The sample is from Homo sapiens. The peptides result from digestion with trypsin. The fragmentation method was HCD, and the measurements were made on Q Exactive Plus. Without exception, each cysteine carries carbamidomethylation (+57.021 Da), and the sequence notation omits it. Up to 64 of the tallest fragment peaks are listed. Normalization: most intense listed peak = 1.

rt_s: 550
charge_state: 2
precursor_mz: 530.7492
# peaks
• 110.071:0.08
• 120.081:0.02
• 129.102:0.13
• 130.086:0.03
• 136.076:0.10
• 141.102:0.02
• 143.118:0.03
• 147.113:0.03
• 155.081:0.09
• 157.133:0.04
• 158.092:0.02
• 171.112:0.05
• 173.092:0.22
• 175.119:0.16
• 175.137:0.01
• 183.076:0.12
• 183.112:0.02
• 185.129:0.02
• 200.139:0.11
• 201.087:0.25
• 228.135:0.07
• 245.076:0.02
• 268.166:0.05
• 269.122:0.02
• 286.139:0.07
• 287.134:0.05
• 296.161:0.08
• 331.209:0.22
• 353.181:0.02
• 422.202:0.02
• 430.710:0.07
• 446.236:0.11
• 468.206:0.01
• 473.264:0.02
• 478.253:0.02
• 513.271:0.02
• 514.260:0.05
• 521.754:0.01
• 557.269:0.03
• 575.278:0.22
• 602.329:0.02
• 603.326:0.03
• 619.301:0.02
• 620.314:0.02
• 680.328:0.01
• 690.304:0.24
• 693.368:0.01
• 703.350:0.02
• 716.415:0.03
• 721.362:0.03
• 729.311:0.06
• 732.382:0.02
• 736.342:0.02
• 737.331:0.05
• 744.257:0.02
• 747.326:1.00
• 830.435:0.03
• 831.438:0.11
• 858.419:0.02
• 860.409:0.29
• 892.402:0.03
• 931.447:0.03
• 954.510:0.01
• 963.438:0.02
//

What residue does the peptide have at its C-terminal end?
That is arginine (R).

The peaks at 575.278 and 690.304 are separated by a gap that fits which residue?
That is a gap of 115.026, so it matches aspartate (D) (residue mass 115.027).

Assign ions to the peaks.
internal LG-CO 143.118, internal AL-CO 157.133, y1-NH3 158.092, internal LG 171.112, a2 173.092, y1 175.119, b2-H2O 183.076, internal AL 185.129, b2 201.087, internal DE 245.076, internal LGD 286.139, b3-H2O 296.161, y3 331.209, b4-H2O 353.181, y8^2 430.710, y4 446.236, b5-H2O 468.206, y5-H2O 557.269, y5 575.278, y6 690.304, y7-H2O 729.311, y7 747.326, y8 860.409, y9 931.447

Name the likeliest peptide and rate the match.
EALGDEDGVR
Confidence in the match: confident

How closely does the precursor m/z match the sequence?
Compared with the calculated m/z (530.7489), the error amounts to +0.5 ppm.

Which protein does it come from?
Josephin-2 (JOSD2, Q8TAC2), residues 147 to 156.

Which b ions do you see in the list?
b2.